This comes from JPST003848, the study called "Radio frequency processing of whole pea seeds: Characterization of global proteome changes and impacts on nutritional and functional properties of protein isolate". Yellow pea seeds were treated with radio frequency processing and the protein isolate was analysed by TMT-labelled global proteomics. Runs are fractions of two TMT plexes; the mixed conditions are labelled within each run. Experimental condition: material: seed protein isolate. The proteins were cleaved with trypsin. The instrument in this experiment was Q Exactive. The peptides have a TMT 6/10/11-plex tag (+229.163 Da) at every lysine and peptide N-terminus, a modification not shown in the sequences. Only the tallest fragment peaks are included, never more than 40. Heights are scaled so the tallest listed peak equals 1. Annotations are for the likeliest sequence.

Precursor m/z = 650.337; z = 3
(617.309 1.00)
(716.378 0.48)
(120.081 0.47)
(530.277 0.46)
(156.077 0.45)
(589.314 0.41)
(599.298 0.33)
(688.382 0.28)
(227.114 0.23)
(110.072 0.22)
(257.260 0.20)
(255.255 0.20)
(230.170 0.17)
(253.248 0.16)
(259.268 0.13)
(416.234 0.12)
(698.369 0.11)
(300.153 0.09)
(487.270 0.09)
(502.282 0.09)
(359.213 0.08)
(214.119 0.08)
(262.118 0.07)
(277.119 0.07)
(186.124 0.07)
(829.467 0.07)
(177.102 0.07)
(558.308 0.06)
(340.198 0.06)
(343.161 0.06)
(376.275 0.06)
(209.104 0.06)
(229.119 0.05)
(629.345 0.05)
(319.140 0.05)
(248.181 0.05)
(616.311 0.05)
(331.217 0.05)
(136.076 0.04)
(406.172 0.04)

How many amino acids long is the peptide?
The peptide has 16 residues.

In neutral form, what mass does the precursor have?
Using (m/z − 1.00728) × 3, the mass is 1947.989 Da.

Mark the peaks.
* 156.077 = y1+
* 227.114 = y2+
* 340.198 = y3+
* 487.270 = y4+
* 616.311 = y5+
* 359.213 = b1+
* 416.234 = b2+
* 530.277 = b3+
* 617.309 = b4+
* 716.378 = b5+
* 829.467 = b6+
* 209.104 = y2-H2O+
* 599.298 = b4-H2O+
* 698.369 = b5-H2O+
* 331.217 = a1+
* 502.282 = a3+
* 589.314 = a4+
* 688.382 = a5+
* 186.124 = int. NV-CO
* 214.119 = int. NV
* 229.119 = int. VE
* 262.118 = int. FN
* 277.119 = int. EF
* 319.140 = int. GFN
* 343.161 = int. NVE
* 406.172 = int. SGFN
* 110.072 = H immonium
* 120.081 = F immonium
* 230.170 = intact tag

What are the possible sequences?
- EGNSVLSGFNVEFLAH - 99%

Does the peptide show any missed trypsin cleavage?
No site was missed.

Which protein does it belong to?
Cupin type-1 domain-containing protein (KIW84_061704, A0A9D4W4Y0, Pisum sativum), residues 232 to 247 (shared; other genes: 2).

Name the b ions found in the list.
b1, b2, b3, b4, b5 and b6.